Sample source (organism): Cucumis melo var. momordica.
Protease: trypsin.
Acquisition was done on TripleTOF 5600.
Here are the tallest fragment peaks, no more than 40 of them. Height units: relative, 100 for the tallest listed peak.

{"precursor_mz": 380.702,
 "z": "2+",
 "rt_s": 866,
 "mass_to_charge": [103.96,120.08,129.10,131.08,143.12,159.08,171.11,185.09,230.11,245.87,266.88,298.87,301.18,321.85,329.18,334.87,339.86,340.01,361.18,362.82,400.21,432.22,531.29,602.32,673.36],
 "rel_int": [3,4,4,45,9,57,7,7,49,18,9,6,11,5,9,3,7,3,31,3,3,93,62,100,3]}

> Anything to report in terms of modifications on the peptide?
Nope.

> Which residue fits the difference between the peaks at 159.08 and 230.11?
It works out to 71.03, which fits alanine (A) (residue mass 71.04).

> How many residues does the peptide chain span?
The peptide is 8 residues long.

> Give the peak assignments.
131.08 = a2, 143.12 = int AV-CO, 159.08 = b2, 171.11 = int AV, 230.11 = b3, 329.18 = b4, 361.18 = y3, 400.21 = b5, 432.22 = y4, 531.29 = y5, 602.32 = y6, 673.36 = y7

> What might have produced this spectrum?
SAAVAGER
Confidence: very high, 99%
Could also be: -

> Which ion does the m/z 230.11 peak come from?
m/z 230.11, ion b3, the first 3 residues (SAA), charge 1+.

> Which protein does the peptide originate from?
mannosyl-glycoprotein endo-beta-N-acetylglucosaminidase (E5676_scaffold529G00270, A0A5A7SX49), residues 257 to 264.